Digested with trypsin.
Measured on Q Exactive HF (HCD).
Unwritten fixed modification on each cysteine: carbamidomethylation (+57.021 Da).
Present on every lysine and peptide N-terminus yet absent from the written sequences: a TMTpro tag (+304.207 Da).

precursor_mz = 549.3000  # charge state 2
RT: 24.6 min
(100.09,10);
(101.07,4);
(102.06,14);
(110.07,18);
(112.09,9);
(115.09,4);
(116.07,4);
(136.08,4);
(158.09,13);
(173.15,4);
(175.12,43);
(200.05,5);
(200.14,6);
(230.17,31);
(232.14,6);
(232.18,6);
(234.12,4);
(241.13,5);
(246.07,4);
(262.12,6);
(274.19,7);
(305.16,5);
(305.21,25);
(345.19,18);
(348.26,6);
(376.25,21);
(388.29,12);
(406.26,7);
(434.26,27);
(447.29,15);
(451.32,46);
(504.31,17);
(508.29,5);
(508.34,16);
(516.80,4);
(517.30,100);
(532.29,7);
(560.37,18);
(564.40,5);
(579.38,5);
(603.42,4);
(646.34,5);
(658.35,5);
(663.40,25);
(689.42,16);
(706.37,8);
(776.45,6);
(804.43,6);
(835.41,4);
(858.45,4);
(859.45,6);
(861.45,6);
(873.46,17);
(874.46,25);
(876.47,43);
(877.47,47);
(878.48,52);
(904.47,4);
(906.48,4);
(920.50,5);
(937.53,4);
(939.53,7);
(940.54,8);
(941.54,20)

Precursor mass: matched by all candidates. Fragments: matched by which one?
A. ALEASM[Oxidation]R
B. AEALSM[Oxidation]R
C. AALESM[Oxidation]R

C; AALESM[Oxidation]R. Matching the b and y ions to the spectrum gives 4 for A, 4 for B and 6 for C.

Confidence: very strong, 99%
Peak annotations:
175.12: y1
376.25: b1
447.29: b2
560.37: b3
689.42: b4
776.45: b5
158.09: y1-NH3
345.19: y3-CH4SO
658.35: y6-CH4SO
348.26: a1
517.30: p-CH4SO²⁺
102.06: E immonium
112.09: R-NH3 immonium
305.21: whole tag